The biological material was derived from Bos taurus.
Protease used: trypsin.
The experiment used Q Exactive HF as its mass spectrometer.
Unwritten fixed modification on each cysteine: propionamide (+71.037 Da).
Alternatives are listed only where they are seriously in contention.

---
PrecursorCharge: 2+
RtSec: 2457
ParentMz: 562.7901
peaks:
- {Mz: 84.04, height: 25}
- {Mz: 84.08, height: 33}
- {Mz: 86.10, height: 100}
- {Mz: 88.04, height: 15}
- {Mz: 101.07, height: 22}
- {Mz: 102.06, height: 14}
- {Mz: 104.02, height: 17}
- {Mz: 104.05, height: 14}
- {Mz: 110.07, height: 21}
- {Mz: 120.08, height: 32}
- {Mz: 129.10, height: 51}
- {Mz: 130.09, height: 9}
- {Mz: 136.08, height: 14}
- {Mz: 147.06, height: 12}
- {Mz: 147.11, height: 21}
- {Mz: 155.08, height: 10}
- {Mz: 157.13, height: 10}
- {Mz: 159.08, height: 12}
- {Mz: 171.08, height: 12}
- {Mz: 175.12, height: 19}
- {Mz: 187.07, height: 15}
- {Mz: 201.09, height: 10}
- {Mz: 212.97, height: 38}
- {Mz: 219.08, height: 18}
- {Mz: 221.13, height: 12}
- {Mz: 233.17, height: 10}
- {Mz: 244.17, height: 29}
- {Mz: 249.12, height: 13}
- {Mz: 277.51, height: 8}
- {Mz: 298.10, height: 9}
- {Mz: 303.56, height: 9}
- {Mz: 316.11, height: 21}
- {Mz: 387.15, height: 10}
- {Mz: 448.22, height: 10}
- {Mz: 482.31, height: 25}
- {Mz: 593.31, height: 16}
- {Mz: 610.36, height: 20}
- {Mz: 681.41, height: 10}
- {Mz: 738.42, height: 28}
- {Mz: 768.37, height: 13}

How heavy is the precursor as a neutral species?
It is 1123.566 Da, since (m/z − 1.00728) × 2 gives that value.

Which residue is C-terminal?
Arginine, i.e. R.

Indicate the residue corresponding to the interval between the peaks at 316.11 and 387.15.
Gap of 71.04 observed, consistent with residue mass 71.04 for alanine (A).

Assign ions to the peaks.
175.12 y1, 482.31 y4, 610.36 y6, 681.41 y7, 738.42 y8, 201.09 b2, 316.11 b3, 387.15 b4, 298.10 b3-H2O, 102.06 a1, 86.10 Imm-L/I, 88.04 Imm-D

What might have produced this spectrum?
[Acetyl]-SADAGAGAPLPR (0.99)

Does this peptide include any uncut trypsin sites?
The peptide contains none.